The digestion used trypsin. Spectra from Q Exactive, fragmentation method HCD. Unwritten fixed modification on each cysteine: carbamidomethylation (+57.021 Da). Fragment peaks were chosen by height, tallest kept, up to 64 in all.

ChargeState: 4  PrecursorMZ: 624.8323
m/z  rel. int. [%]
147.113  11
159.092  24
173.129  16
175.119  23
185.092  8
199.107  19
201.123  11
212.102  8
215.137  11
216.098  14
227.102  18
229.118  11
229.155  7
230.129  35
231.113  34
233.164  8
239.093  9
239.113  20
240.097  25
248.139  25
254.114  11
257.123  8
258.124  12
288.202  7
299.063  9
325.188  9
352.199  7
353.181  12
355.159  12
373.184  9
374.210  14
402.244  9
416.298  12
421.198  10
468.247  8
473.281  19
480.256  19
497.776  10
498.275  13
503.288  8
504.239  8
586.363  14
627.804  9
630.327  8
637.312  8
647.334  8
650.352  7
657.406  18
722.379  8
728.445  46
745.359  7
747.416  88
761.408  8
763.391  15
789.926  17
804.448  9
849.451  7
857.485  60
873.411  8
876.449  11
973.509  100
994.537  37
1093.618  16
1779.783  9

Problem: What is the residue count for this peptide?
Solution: It has 22 residues.

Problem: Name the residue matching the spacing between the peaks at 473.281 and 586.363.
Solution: The residue matching the gap of 113.082 is leucine or isoleucine (L/I), residue mass 113.084.

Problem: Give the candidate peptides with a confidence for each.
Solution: QQIQPWHPSSTLVHEAALAVQR (99%)

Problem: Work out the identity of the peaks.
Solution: 175.119 -> y1 +R, 402.244 -> y3 +VQ, 473.281 -> y4 +A, 586.363 -> y5 +L, 657.406 -> y6 +A, 728.445 -> y7 +A, 857.485 -> y8 +E, 994.537 -> y9 +H, 497.776 -> y9²⁺, 1093.618 -> y10 +V, 789.926 -> y15²⁺, 747.416 -> y20³⁺, 257.123 -> b2 +QQ, 498.275 -> b4 +IQ, 849.451 -> y16-H2O²⁺, 239.113 -> b2-H2O, 240.097 -> b2-NH3, 352.199 -> b3-H2O, 353.181 -> b3-NH3, 480.256 -> b4-H2O, 763.391 -> b6-H2O, 637.312 -> b11-NH3²⁺, 185.092 -> int PS, 215.137 -> int TL, 421.198 -> int PWH, 159.092 -> W immonium

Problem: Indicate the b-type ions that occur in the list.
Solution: b2 and b4.

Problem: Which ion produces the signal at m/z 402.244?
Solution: The identity of the m/z 402.244 peak is y3: the last 3 residues (VQR), charge 1+.

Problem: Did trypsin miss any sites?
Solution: No site was missed.

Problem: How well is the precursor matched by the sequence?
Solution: A theoretical m/z of 624.8331 puts the error at -1.3 ppm.